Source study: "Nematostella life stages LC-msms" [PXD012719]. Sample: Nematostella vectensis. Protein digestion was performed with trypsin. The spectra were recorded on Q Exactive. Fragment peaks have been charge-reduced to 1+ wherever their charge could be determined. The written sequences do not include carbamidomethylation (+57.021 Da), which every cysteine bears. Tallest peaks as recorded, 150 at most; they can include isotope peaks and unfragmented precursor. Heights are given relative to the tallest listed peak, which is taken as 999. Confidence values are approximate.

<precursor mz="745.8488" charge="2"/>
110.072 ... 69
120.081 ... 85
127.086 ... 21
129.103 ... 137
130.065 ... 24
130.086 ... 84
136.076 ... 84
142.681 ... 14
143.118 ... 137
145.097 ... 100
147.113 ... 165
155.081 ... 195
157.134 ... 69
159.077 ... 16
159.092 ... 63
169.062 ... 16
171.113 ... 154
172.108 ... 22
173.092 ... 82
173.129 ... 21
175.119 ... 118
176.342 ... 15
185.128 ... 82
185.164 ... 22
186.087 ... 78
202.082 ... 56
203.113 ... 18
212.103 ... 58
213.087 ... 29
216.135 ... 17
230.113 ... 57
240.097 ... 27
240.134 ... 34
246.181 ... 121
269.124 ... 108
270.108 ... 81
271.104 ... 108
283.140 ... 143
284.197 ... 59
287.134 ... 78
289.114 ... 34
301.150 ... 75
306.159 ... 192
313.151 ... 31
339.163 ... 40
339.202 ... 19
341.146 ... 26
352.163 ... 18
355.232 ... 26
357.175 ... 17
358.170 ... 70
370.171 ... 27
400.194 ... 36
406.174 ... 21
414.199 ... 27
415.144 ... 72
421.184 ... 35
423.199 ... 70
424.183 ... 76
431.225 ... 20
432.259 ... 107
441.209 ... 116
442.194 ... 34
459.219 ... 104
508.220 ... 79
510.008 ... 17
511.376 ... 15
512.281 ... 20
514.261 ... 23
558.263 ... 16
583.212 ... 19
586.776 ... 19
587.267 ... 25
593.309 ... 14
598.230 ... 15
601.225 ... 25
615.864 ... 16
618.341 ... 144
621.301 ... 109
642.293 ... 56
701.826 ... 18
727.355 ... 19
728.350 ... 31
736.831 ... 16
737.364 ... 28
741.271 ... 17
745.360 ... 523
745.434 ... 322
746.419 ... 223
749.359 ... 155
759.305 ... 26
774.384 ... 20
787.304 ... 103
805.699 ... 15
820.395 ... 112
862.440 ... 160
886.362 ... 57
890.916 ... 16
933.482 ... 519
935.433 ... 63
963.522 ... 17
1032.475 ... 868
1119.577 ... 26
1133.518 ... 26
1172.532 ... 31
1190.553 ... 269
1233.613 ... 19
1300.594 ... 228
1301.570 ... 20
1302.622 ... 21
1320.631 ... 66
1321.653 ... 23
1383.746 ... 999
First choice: ATQGTPDSDWWVK
Match confidence: 99%
Precursor error: -0.5 ppm
Taxon: Nematostella vectensis
Termini: one end was not made by the enzyme
Residues the ladder does not order: A1-T2, S8-D9
Peak annotations: y(8) 1032.475, y(10) 1190.553, y(11)-H2O 1300.594, b(2)-H2O 155.081, y(1) 147.113, y(4) 618.341, b(3)-H2O 283.140, y(1)-H2O 129.103, y(2) 246.181, b(5)-H2O 441.209, y(6) 820.395, TQG-H2O internal 269.124, y(3) 432.259, b(5) 459.219, PDSDWW internal 787.304, a(2) 145.097, y(1)-NH3 130.086, b(2) 173.092, y(8)-NH3++ 508.220, TQG internal 287.134, b(3) 301.150, PDSD internal 415.144, b(4) 358.170, y(7) 935.433, imm W 159.092, b(5)-NH3 442.194, y(10)-H2O 1172.532, b(4)-NH3 341.146, y(9) 1133.518, y(10)-NH3++ 587.267, PDSDW internal 601.225, y(11)-NH3 1301.570, a(5) 431.225, y(10)-H2O++ 586.776, y(12)-NH3++ 701.826, y(9)-H2O++ 558.263, parent-H2O++ 736.831